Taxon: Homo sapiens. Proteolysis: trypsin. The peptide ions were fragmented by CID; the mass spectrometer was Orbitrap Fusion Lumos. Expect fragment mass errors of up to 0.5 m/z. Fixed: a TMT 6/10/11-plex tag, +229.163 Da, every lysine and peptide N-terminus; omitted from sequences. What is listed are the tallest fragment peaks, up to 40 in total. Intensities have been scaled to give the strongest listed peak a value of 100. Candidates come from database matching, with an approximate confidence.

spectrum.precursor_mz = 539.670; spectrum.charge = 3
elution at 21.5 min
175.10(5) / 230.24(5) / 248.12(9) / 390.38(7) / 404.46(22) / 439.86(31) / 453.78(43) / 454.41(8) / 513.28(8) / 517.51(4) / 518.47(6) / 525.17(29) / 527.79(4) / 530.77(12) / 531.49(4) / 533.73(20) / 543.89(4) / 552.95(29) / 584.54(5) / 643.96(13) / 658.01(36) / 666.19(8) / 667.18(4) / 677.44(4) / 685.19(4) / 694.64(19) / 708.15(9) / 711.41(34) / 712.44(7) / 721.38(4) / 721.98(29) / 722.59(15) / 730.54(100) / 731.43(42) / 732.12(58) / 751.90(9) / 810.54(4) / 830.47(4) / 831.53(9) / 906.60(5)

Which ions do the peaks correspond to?
175.10 (y1) | 513.28 (y4) | 711.41 (y6) | 810.54 (y7) | 584.54 (y8++) | 666.19 (y9++) | 404.46 (b3++) | 906.60 (b4) | 453.78 (b4++) | 552.95 (b6++) | 658.01 (b8++) | 721.98 (b9++) | 543.89 (b6-H2O++) | 533.73 (parent-H2O+++) | 712.44 (y6 M+1)

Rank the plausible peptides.
GYKVPTPIQR (0.99)